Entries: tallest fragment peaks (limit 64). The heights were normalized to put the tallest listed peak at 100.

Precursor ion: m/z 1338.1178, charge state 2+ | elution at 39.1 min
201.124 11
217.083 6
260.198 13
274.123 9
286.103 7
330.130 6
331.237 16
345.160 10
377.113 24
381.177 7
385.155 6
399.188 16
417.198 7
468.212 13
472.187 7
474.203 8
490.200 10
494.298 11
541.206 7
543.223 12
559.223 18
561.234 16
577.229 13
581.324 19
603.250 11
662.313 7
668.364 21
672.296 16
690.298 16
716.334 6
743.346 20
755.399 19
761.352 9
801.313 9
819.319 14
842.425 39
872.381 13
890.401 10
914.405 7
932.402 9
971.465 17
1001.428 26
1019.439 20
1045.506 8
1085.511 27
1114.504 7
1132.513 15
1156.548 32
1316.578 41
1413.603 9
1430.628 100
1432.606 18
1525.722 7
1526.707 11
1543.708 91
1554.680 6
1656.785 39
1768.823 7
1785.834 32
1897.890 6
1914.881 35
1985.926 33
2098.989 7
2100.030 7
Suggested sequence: SISEC[Carbamidomethyl]LAEEIINC[Carbamidomethyl]ANESSSSYAIK
Probability: 99%
Modified residues: carbamidomethylation on C5 and carbamidomethylation on C13
Elemental formula: C110H179N29O44S2
Monoisotopic mass: 2674.2102 Da
Mass error: +4.0 ppm
Explained intensity: 81%
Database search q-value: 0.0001
Precursor neutral mass: 2674.221 Da
Matched peaks:
y13 1430.628
y14 1543.708
y12 1316.578
y8 842.425
y15 1656.785
y17 1914.881
y18 1985.926
y11 1156.548
y16 1785.834
y10 1085.511
b9-18 1001.428
int SEC[Carbamidomethyl] 377.113
y6 668.364
b7-18 743.346
b9 1019.439
y7 755.399
y5 581.324
b5-18 559.223
y9 971.465
b6-18 672.296
b4-18 399.188
y3 331.237
b10 1132.513
y2 260.198
b5 577.229
b8-18 872.381
b2 201.124
y4 494.298
b8 890.401
int C[Carbamidomethyl]LA 345.160
int ISEC[Carbamidomethyl] 490.200
b7 761.352
y13-17 1413.603
int C[Carbamidomethyl]L 274.123
int EC[Carbamidomethyl]LA 474.203
y19 2098.989
b4 417.198
y16-17 1768.823
b10-18 1114.504
int SE 217.083
int AEE 330.130

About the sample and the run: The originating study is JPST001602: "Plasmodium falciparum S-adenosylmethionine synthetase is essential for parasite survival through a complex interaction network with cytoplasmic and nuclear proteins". Peptides were produced with trypsin as the protease. The data were collected using HCD fragmentation.